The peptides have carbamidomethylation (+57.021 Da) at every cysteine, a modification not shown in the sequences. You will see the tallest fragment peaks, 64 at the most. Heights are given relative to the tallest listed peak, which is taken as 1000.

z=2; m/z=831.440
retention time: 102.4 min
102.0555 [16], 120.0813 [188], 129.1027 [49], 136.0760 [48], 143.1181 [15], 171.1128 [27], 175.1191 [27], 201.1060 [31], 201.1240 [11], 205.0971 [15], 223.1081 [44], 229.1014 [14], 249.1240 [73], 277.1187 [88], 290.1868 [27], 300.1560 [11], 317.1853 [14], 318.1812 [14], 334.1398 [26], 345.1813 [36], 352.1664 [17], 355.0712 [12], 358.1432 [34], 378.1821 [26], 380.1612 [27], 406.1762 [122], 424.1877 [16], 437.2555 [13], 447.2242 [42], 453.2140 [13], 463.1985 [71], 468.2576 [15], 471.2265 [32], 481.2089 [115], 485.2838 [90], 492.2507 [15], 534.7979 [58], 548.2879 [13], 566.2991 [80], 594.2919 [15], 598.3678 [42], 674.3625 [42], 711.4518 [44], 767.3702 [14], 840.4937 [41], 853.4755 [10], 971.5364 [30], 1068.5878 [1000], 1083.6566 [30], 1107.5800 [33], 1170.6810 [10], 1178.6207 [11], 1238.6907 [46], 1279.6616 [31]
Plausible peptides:
1) EFFGIPMEILPNVR [high, 99%]
Chemical formula: C78H120N18O20S
Calculated monoisotopic mass: 1660.8647 Da
Intensity explained: 80%
Backbone bonds with an ion: 10 of 13
Protein: Glycerol kinase (GK, P32189)
Location: 221-234
Taxon: Homo sapiens
Measured neutral mass: 1660.865 Da
Order not shown by the fragments: E1-F2, P11-V13
Annotated peaks: 175.1191 is y1; 485.2838 is y4; 598.3678 is y5; 711.4518 is y6; 840.4937 is y7; 971.5364 is y8; 1068.5878 is y9; 534.7979 is y9^2; 1238.6907 is y11; 277.1187 is b2; 424.1877 is b3; 481.2089 is b4; 594.2919 is b5; 468.2576 is y4-NH3; 406.1762 is b3-H2O; 463.1985 is b4-H2O; 102.0555 is a1; 249.1240 is a2; 453.2140 is a4; 566.2991 is a5; 143.1181 is GI-CO internal; 171.1128 is GI internal; 201.1060 is PM-CO internal; 205.0971 is FG internal; 229.1014 is PM internal; 318.1812 is FGI internal; 352.1664 is FFG internal; 358.1432 is PME internal; 471.2265 is IPME internal; 120.0813 is immonium F

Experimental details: The sample analysed here came from Homo sapiens. The sample: material: kidney tissue; method: LC-MS/MS, Q Exactive HF. Fragmentation by HCD.